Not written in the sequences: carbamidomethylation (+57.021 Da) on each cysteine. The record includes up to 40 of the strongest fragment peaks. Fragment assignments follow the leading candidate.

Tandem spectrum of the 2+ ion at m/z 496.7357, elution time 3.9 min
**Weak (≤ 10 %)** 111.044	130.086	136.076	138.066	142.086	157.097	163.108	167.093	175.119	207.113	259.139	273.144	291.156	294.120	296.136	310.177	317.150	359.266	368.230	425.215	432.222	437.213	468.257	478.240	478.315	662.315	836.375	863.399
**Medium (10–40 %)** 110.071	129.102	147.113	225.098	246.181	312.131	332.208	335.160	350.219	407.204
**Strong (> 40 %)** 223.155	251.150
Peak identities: 147.113 [y1], 662.315 [y6], 836.375 [y8], 157.097 [b2], 130.086 [y1-NH3], 129.102 [a2]
Candidate: GVSSSQENGK (0.90)
PTMs: none | Chemical formula: C38H65N13O18 | Matched intensity: 10% | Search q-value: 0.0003 | Source protein: Cell adhesion molecule 4 (CADM4, Q8NFZ8) | Organism: Homo sapiens

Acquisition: Species listed for the study: Homo sapiens and Mus musculus. The sample: material: pancreatic islets. Digestion enzyme: trypsin. Acquisition: HCD on Q Exactive.